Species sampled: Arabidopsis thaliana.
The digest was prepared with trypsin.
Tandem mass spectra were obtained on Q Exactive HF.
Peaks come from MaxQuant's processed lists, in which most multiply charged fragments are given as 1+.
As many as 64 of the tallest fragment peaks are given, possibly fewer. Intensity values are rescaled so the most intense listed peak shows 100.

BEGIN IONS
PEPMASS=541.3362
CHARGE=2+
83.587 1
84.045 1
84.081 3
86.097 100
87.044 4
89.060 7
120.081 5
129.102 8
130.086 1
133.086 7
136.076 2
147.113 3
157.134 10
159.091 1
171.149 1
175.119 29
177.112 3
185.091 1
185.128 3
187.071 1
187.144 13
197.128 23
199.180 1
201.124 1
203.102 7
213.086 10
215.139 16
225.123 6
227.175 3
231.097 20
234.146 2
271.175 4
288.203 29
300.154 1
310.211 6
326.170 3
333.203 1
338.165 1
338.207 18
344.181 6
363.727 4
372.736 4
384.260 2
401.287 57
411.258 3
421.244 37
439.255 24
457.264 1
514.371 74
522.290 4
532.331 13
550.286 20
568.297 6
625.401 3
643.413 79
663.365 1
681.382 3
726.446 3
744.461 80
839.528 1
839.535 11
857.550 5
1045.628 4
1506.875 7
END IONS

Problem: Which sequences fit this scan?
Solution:
1) (-17.03)-QLLTEILLR (prob. 99%)

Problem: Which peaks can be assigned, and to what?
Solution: immonium L/I at 86.097, y6 at 744.461, y5 at 643.413, y4 at 514.371, y3 at 401.287, b4-H2O at 421.244, y2 at 288.203, y1 at 175.119, b4 at 439.255, a2 at 197.128, b5-H2O at 550.286, TE internal at 231.097, b3 at 338.207, LT internal at 215.139, p-H2O²⁺ at 532.331, LT-CO internal at 187.144, y7-H2O at 839.535, TE-H2O internal at 213.086, TE-CO internal at 203.102, LTE internal at 344.181, a3 at 310.211, b2 at 225.123, b5 at 568.297, y7 at 857.550, y6²⁺ at 372.736, y6-H2O²⁺ at 363.727, y2-NH3 at 271.175, y6-H2O at 726.446, a4 at 411.258, LL internal at 227.175, y5-H2O at 625.401, LTE-H2O internal at 326.170, b6 at 681.382, y3-NH3 at 384.260, LLTE internal at 457.264, a1 at 84.045, LL-CO internal at 199.180, b6-H2O at 663.365

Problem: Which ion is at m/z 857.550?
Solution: The peak at m/z 857.550 is assigned to y7, which represents the last 7 residues (LTEILLR), charge 1+.

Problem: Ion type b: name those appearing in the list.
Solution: b2, b3, b4, b5 and b6.

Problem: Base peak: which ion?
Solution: That's immonium L/I at m/z 86.097, in other words the immonium ion of leucine or isoleucine.